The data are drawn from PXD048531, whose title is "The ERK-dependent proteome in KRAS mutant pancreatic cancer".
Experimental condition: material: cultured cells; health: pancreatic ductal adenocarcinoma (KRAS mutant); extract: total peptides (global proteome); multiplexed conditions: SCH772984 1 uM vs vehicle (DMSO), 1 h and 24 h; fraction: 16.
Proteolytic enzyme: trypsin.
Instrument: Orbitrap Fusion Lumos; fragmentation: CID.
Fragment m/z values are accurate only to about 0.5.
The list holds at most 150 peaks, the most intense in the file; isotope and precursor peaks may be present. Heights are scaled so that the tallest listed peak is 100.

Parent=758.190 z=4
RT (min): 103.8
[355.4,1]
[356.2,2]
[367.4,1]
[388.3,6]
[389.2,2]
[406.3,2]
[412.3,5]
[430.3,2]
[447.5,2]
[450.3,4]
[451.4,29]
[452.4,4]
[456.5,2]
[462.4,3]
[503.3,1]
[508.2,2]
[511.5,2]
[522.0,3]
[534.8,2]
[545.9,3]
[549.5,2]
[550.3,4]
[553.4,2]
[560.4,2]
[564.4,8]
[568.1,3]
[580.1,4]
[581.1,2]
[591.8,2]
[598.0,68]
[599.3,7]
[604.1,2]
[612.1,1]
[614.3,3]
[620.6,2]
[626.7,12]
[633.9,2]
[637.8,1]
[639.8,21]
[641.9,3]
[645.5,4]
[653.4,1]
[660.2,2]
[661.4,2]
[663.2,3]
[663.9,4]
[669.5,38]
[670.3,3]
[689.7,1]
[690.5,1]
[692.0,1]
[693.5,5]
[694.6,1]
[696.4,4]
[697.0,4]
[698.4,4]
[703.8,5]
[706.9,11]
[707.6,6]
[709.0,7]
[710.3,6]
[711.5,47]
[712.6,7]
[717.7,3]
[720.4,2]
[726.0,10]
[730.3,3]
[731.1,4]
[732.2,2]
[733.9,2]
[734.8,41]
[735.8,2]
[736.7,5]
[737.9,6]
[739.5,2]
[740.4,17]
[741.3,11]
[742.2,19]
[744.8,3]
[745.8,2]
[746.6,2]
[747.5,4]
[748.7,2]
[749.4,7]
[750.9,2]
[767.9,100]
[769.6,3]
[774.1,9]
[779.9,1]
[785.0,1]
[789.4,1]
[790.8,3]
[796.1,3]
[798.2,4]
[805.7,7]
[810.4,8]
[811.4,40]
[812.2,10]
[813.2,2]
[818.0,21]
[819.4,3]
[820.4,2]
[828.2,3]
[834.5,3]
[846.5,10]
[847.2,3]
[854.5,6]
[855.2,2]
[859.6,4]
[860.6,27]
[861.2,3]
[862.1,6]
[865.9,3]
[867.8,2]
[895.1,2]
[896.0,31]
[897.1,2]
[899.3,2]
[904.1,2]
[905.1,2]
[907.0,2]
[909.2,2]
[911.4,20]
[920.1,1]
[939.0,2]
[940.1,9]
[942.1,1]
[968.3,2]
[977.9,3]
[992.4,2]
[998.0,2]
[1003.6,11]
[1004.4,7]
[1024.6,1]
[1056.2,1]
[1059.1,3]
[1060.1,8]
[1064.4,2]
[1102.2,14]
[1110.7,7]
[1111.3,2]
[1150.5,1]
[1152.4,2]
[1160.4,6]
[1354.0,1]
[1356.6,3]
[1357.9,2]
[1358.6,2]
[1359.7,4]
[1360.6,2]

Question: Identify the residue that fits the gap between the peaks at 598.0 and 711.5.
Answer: The gap comes to 113.5. The residue that fits is leucine or isoleucine (L/I), residue mass 113.1.

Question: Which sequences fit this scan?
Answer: {"[TMTpro]-K[TMTpro]GEPVSAEDLGVSGALTVLM[Oxidation]K[TMTpro]": "99%"}

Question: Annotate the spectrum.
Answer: y1 = 451.4, y2 = 598.0, y3 = 711.5, y4 = 810.4, y5 = 911.4, b7^2 = 639.8, b10^2 = 818.0, b11^2 = 846.5, b12^2 = 896.0, b15^2 or b4-NH3 = 1003.6, y1 13C = 452.4, y3 13C = 712.6